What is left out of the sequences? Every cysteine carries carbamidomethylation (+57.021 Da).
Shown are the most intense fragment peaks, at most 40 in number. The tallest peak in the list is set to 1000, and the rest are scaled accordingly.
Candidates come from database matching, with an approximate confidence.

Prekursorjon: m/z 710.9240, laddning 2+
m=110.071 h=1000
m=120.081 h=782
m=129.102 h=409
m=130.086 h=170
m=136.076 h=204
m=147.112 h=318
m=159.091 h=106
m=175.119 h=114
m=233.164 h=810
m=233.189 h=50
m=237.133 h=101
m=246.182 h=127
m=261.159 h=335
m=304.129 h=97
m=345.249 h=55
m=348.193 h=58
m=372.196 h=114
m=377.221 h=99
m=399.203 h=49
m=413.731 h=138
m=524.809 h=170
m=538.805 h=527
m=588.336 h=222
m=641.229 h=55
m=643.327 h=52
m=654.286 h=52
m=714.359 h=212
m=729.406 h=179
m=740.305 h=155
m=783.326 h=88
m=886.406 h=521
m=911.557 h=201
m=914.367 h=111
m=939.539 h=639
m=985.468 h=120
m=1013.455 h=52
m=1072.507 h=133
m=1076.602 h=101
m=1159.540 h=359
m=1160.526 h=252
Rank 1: TNRPFLPIHVVK (confidence 0.99)
Modified residues: none; Molecular formula: C67H109N19O15; Matched intensity: 65%; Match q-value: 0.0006; Stretches of unproven order: T1-R3, P4-L6
Peak identities:
m=110.071 h=1000 = imm H
m=120.081 h=782 = imm F
m=129.102 h=409 = y1-H2O
m=130.086 h=170 = y1-NH3
m=136.076 h=204 = unknown
m=147.112 h=318 = y1
m=159.091 h=106 = unknown
m=175.119 h=114 = unknown
m=233.164 h=810 = internal-FL-CO
m=233.189 h=50 = unknown
m=237.133 h=101 = internal-HV
m=246.182 h=127 = y2
m=261.159 h=335 = internal-FL
m=304.129 h=97 = unknown
m=345.249 h=55 = y3
m=348.193 h=58 = unknown
m=372.196 h=114 = b3
m=377.221 h=99 = unknown
m=399.203 h=49 = unknown
m=413.731 h=138 = b7 2+
m=524.809 h=170 = unknown
m=538.805 h=527 = b9 2+
m=588.336 h=222 = b10 2+
m=641.229 h=55 = unknown
m=643.327 h=52 = unknown
m=654.286 h=52 = unknown
m=714.359 h=212 = unknown
m=729.406 h=179 = b6
m=740.305 h=155 = unknown
m=783.326 h=88 = unknown
m=886.406 h=521 = unknown
m=911.557 h=201 = unknown
m=914.367 h=111 = unknown
m=939.539 h=639 = b8
m=985.468 h=120 = unknown
m=1013.455 h=52 = unknown
m=1072.507 h=133 = unknown
m=1076.602 h=101 = b9
m=1159.540 h=359 = unknown
m=1160.526 h=252 = unknown

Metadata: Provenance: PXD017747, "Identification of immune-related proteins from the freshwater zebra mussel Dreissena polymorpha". Sample from Dreissena polymorpha. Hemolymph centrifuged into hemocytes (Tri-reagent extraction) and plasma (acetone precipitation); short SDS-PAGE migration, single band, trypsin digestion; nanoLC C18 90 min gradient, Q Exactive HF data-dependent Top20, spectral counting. enzyme=trypsin. Source instrument: Q Exactive HF.